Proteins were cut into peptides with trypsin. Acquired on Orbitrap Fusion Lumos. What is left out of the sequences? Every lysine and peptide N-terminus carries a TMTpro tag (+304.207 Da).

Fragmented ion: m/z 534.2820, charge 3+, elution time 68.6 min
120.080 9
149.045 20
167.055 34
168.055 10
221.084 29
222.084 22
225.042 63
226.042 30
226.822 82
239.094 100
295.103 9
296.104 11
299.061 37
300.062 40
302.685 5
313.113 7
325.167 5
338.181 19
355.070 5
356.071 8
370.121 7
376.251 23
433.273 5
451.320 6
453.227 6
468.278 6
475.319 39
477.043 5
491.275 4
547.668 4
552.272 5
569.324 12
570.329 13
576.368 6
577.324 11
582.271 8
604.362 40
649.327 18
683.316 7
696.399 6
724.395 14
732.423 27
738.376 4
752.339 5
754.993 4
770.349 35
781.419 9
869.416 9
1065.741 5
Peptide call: AVEQVSTEMFR
How sure: almost certain, 99%
Modifications: only the fixed ones
Chemical formula: C63[13C]7H114N16[15N]2O22S
Mass error: -0.6 ppm
Matched intensity: 24%
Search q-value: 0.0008
Residues whose order the peaks leave open: M9-R11
Ions assigned: 604.362: b3, 475.319: b2, 770.349: y6, 732.423: b4, 376.251: b1, 869.416: y7, 120.080: Imm-F, 582.271: y4, 683.316: y5, 453.227: y3, 576.368: a3, 752.339: y6-H2O